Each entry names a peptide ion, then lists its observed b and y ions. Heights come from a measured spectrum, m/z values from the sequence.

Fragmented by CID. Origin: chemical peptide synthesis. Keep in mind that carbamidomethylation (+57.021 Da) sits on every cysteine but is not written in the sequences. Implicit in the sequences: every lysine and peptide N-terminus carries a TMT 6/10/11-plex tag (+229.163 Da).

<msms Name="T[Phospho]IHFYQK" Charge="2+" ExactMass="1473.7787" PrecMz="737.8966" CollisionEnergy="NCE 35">
<peakList>
<pt peak_mz="376.276" rel="31" annotation="y1"/>
<pt peak_mz="407.737" rel="2" annotation="y4++"/>
<pt peak_mz="411.184" rel="44" annotation="b1"/>
<pt peak_mz="486.233" rel="3" annotation="b5++"/>
<pt peak_mz="504.334" rel="19" annotation="y2"/>
<pt peak_mz="524.268" rel="20" annotation="b2"/>
<pt peak_mz="550.262" rel="10" annotation="b6++"/>
<pt peak_mz="661.327" rel="35" annotation="b3"/>
<pt peak_mz="667.398" rel="100" annotation="y3"/>
<pt peak_mz="808.396" rel="13" annotation="b4"/>
<pt peak_mz="814.466" rel="52" annotation="y4"/>
<pt peak_mz="951.525" rel="91" annotation="y5"/>
<pt peak_mz="971.459" rel="16" annotation="b5"/>
<pt peak_mz="1064.609" rel="62" annotation="y6"/>
<pt peak_mz="1099.517" rel="12" annotation="b6"/>
</peakList>
</msms>

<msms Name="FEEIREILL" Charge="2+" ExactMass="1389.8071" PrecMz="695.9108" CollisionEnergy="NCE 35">
<peakList>
<pt peak_mz="245.186" rel="3" annotation="y2"/>
<pt peak_mz="377.239" rel="10" annotation="b1"/>
<pt peak_mz="452.758" rel="23" annotation="b5++"/>
<pt peak_mz="487.313" rel="3" annotation="y4"/>
<pt peak_mz="506.281" rel="24" annotation="b2"/>
<pt peak_mz="507.795" rel="8" annotation="y8++"/>
<pt peak_mz="517.279" rel="24" annotation="b6++"/>
<pt peak_mz="573.821" rel="63" annotation="b7++"/>
<pt peak_mz="630.363" rel="100" annotation="b8++"/>
<pt peak_mz="635.324" rel="73" annotation="b3"/>
<pt peak_mz="643.414" rel="9" annotation="y5"/>
<pt peak_mz="748.408" rel="14" annotation="b4"/>
<pt peak_mz="756.498" rel="69" annotation="y6"/>
<pt peak_mz="885.540" rel="14" annotation="y7"/>
<pt peak_mz="904.509" rel="1" annotation="b5"/>
<pt peak_mz="1014.583" rel="12" annotation="y8"/>
<pt peak_mz="1033.552" rel="2" annotation="b6"/>
<pt peak_mz="1146.636" rel="4" annotation="b7"/>
<pt peak_mz="1259.720" rel="1" annotation="b8"/>
</peakList>
</msms>

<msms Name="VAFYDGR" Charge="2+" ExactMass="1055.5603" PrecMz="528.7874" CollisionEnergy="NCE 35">
<peakList>
<pt peak_mz="175.119" rel="1" annotation="y1"/>
<pt peak_mz="232.140" rel="58" annotation="y2"/>
<pt peak_mz="329.239" rel="5" annotation="b1"/>
<pt peak_mz="400.276" rel="4" annotation="b2"/>
<pt peak_mz="547.344" rel="5" annotation="b3"/>
<pt peak_mz="657.299" rel="2" annotation="y5"/>
<pt peak_mz="710.407" rel="5" annotation="b4"/>
<pt peak_mz="728.336" rel="9" annotation="y6"/>
<pt peak_mz="825.434" rel="100" annotation="b5"/>
<pt peak_mz="882.456" rel="3" annotation="b6"/>
</peakList>
</msms>

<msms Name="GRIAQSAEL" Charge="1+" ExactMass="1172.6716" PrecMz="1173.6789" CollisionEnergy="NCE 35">
<peakList>
<pt peak_mz="443.293" rel="7" annotation="b2"/>
<pt peak_mz="556.377" rel="3" annotation="b3"/>
<pt peak_mz="627.414" rel="8" annotation="b4"/>
<pt peak_mz="755.473" rel="8" annotation="b5"/>
<pt peak_mz="842.505" rel="7" annotation="b6"/>
<pt peak_mz="887.495" rel="3" annotation="y8"/>
<pt peak_mz="913.542" rel="12" annotation="b7"/>
<pt peak_mz="1042.584" rel="100" annotation="b8"/>
</peakList>
</msms>

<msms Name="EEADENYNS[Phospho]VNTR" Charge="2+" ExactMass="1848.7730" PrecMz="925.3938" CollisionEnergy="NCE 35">
<peakList>
<pt peak_mz="276.167" rel="2" annotation="y2"/>
<pt peak_mz="359.213" rel="12" annotation="b1"/>
<pt peak_mz="385.663" rel="3" annotation="y6++"/>
<pt peak_mz="390.210" rel="14" annotation="y3"/>
<pt peak_mz="467.195" rel="1" annotation="y7++"/>
<pt peak_mz="488.255" rel="19" annotation="b2"/>
<pt peak_mz="489.278" rel="88" annotation="y4"/>
<pt peak_mz="559.292" rel="12" annotation="b3"/>
<pt peak_mz="588.738" rel="3" annotation="y9++"/>
<pt peak_mz="646.251" rel="2" annotation="y10++"/>
<pt peak_mz="656.276" rel="9" annotation="y5"/>
<pt peak_mz="674.319" rel="100" annotation="b4"/>
<pt peak_mz="746.291" rel="10" annotation="y12++"/>
<pt peak_mz="770.319" rel="7" annotation="y6"/>
<pt peak_mz="803.362" rel="33" annotation="b5"/>
<pt peak_mz="917.405" rel="12" annotation="b6"/>
<pt peak_mz="933.383" rel="4" annotation="y7"/>
<pt peak_mz="1047.426" rel="12" annotation="y8"/>
<pt peak_mz="1080.468" rel="16" annotation="b7"/>
<pt peak_mz="1176.468" rel="11" annotation="y9"/>
<pt peak_mz="1194.511" rel="13" annotation="b8"/>
<pt peak_mz="1291.495" rel="3" annotation="y10"/>
<pt peak_mz="1362.532" rel="27" annotation="y11"/>
<pt peak_mz="1460.578" rel="1" annotation="b10"/>
<pt peak_mz="1491.575" rel="1" annotation="y12"/>
<pt peak_mz="1574.621" rel="4" annotation="b11"/>
<pt peak_mz="1675.669" rel="2" annotation="b12"/>
</peakList>
</msms>

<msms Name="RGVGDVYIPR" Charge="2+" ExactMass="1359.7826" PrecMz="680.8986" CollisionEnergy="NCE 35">
<peakList>
<pt peak_mz="272.172" rel="6" annotation="y2"/>
<pt peak_mz="357.708" rel="4" annotation="b5++"/>
<pt peak_mz="385.256" rel="2" annotation="y3"/>
<pt peak_mz="386.271" rel="7" annotation="b1"/>
<pt peak_mz="407.243" rel="1" annotation="b6++"/>
<pt peak_mz="488.774" rel="8" annotation="b7++"/>
<pt peak_mz="542.361" rel="2" annotation="b3"/>
<pt peak_mz="545.316" rel="10" annotation="b8++"/>
<pt peak_mz="548.319" rel="2" annotation="y4"/>
<pt peak_mz="593.843" rel="4" annotation="b9++"/>
<pt peak_mz="599.383" rel="2" annotation="b4"/>
<pt peak_mz="647.388" rel="100" annotation="y5"/>
<pt peak_mz="714.410" rel="75" annotation="b5"/>
<pt peak_mz="762.414" rel="1" annotation="y6"/>
<pt peak_mz="813.478" rel="2" annotation="b6"/>
<pt peak_mz="819.436" rel="2" annotation="y7"/>
<pt peak_mz="918.504" rel="1" annotation="y8"/>
<pt peak_mz="975.526" rel="19" annotation="y9"/>
<pt peak_mz="976.541" rel="13" annotation="b7"/>
<pt peak_mz="1089.625" rel="14" annotation="b8"/>
<pt peak_mz="1186.678" rel="8" annotation="b9"/>
</peakList>
</msms>